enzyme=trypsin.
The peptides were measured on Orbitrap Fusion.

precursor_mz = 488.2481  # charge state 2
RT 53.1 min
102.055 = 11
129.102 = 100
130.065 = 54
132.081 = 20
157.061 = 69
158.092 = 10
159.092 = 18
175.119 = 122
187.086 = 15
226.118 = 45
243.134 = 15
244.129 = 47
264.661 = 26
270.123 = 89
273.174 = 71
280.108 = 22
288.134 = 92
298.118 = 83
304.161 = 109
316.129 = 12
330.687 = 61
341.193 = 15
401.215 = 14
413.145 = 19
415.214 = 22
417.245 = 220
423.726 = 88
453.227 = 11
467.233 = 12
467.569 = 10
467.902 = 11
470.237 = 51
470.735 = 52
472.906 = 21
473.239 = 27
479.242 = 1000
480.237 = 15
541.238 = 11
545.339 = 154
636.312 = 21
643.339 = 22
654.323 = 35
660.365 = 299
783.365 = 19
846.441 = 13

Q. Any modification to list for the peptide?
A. No reportable modification.

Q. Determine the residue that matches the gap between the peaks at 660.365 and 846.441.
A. The difference is 186.076, which corresponds to tryptophan (W), residue mass 186.079.

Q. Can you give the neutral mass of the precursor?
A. 974.482 Da, i.e. (m/z − 1.00728) × 2.

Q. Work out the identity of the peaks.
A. y1+ +R 175.119 | y2+ +E 304.161 | y3+ +L 417.245 | y4+ +K 545.339 | y4++ 273.174 | y5+ +D 660.365 | y5++ 330.687 | y6+ +W 846.441 | y6++ 423.726 | b2+ +EW 316.129 | y1-NH3+ 158.092 | y4-NH3++ 264.661 | y5-NH3+ 643.339 | y6-NH3++ 415.214 | b2-H2O+ 298.118 | b3-H2O+ 413.145 | b4-H2O+ 541.238 | b5-H2O+ 654.323 | b6-H2O+ 783.365 | a1+ 102.055 | a2+ 288.134 | parent-H2O++ 479.242 | int(LE) 243.134 | int(DK) 244.129 | imm W 159.092

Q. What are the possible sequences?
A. {"EWDKLER": 0.99}

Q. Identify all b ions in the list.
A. b2.